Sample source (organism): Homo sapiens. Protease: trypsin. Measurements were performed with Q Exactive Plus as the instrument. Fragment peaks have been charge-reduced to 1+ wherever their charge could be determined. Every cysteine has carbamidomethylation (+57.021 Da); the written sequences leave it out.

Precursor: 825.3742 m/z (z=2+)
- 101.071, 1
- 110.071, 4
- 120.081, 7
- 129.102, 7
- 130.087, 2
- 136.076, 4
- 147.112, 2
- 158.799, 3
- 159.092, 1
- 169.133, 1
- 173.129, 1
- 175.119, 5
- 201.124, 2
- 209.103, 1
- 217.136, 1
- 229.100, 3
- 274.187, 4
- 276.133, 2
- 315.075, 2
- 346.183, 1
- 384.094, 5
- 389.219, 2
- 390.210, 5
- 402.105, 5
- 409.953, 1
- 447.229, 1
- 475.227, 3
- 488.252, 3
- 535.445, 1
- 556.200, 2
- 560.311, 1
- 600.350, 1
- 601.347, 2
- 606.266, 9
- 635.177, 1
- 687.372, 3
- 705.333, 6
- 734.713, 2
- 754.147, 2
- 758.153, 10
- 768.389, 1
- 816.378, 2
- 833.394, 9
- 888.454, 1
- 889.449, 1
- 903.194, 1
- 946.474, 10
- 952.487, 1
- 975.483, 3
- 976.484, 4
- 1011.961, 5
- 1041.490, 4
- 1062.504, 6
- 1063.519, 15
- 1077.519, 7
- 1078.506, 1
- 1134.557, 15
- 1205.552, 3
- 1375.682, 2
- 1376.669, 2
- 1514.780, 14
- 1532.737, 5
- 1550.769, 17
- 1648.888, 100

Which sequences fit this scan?
#1 DGTGNQMLQVMENGR | very strong, 99%

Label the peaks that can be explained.
101.07 immonium Q, 175.12 y1, 346.18 y3, 475.23 y4, 556.20 b6-17, 606.27 y5, 705.33 y6, 833.39 y7, 946.47 y8, 1077.52 y9

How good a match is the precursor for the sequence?
+2.5 ppm, based on a calculated m/z of 825.3721.

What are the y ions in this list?
y1, y3, y4, y5, y6, y7, y8 and y9.

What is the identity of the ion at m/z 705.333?
Assignment for m/z 705.333: y6, i.e. the last 6 residues (VMENGR), charge 1+.